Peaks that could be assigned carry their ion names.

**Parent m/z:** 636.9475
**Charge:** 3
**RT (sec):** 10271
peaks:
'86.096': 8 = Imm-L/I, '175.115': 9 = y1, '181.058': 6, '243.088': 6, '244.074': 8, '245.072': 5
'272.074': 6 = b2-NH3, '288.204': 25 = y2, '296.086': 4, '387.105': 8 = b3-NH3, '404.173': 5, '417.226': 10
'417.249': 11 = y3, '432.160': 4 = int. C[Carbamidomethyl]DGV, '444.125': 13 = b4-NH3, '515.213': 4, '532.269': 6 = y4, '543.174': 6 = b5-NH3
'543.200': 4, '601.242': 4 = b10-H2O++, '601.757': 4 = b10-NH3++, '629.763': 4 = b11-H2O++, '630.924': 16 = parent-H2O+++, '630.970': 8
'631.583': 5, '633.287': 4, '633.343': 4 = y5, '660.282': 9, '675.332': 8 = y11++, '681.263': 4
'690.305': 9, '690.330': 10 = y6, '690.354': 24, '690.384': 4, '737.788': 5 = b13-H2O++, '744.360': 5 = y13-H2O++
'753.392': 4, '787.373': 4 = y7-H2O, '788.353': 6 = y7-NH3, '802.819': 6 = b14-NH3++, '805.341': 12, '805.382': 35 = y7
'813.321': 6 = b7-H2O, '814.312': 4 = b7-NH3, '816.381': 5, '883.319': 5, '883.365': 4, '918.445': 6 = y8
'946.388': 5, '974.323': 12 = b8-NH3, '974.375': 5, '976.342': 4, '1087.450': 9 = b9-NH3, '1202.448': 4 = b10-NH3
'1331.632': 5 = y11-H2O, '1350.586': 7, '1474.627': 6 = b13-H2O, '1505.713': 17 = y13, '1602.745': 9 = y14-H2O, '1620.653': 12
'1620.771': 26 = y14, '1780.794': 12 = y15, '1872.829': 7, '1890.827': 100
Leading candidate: QC[Carbamidomethyl]DGVRDC[Carbamidomethyl]LDGTDEIR
Assignment confidence: 0.99
Chemical formula: C73H121N25O31S2 | Calculated mass: 1907.8102 Da | Bonds covered: 12 of 15 | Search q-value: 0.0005 | Neutral mass: 1907.821 Da | Order not fixed by the main ion series: G4-V5, R6-C8

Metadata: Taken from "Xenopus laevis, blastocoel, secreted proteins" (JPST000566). The sample originates from Xenopus laevis. Proteome analysis of blastocoel fluid from Xenopus laevis embryos to identify secreted proteins, using sensitive nanoLC-MS/MS with miniaturized spray columns. Protease: trypsin.